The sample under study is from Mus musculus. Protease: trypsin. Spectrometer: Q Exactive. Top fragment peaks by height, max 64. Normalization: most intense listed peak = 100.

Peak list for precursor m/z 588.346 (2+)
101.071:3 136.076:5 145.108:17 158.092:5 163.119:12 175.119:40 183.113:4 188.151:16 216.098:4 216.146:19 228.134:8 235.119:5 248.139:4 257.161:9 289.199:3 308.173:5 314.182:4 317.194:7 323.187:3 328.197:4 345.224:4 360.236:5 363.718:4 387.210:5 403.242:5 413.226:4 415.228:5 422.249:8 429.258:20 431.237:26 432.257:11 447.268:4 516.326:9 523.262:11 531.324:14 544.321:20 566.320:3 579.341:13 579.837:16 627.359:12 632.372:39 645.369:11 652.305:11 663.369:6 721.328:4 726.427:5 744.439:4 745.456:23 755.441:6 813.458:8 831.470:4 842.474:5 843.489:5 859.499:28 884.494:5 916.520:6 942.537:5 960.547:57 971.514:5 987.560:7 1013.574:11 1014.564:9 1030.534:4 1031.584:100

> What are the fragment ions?
960.547: y9
175.119: y1
632.372: y6
859.499: y8
431.237: b3
745.456: y7
544.321: b4
216.146: b1
145.108: tag ion
188.151: a1
579.837: precursor-NH3++
531.324: y5
579.341: precursor-H2O++
627.359: b5-H2O
432.257: y4
645.369: b5
516.326: a4
257.161: y2-NH3
228.134: NL internal
813.458: b7-H2O
317.194: b2
308.173: y6-NH3++
726.427: b6-H2O
158.092: y1-NH3
842.474: y8-NH3
884.494: b8-H2O
942.537: y9-H2O
403.242: a3
415.228: y4-NH3
413.226: b3-H2O
345.224: y3
744.439: b6
831.470: b7
216.098: TN internal
328.197: y3-NH3
289.199: a2

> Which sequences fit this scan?
(+144.10)-ATNLTVSAVR, probability 99%

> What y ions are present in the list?
y1, y3, y4, y5, y6, y7, y8 and y9.

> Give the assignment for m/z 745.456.
m/z 745.456 is assigned as y7, that is, the last 7 residues (LTVSAVR), charge 1+.

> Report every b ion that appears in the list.
b1, b2, b3, b4, b5, b6 and b7.

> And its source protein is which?
Carnitine O-palmitoyltransferase 2, mitochondrial (Cpt2, P52825), residues 152 to 161.